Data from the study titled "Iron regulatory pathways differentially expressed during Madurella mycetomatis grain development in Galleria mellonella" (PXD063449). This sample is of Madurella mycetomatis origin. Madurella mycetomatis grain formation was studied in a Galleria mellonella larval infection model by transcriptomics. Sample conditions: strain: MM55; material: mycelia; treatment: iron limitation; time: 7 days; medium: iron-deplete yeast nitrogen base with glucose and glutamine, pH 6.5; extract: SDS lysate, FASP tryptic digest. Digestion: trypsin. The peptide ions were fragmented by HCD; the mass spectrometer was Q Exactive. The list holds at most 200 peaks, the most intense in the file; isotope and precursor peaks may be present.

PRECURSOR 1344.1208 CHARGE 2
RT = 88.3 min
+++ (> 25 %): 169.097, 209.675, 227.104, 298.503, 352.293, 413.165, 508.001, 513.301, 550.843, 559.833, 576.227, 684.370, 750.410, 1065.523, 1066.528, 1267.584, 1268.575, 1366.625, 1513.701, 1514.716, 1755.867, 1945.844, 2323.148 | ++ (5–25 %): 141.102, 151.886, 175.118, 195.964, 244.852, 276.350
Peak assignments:
mz,ion
1065.523,y9
750.410,y6
1267.584,y11
413.165,internal PEAD
1513.701,y13
1366.625,y12
169.097,b2
1066.528,y9 M+1
1755.867,y15
1514.716,y13 M+1
227.104,internal PE
175.118,y1
141.102,a2
Match: APYPEADSTLEFVSDAEDYELGLR [good, 90%]
Chemical formula: C119H175N27O44; Explained intensity: 58%; Backbone bonds with an ion: 8 of 23; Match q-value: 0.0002; From protein: Valine--tRNA ligase, mitochondrial (MMYC01_200826, A0A175WFP5); Position in protein: 868-891; Protein's organism: Madurella mycetomatis; Neutral mass: 2686.227 Da; Peptide ends: one end was not made by the enzyme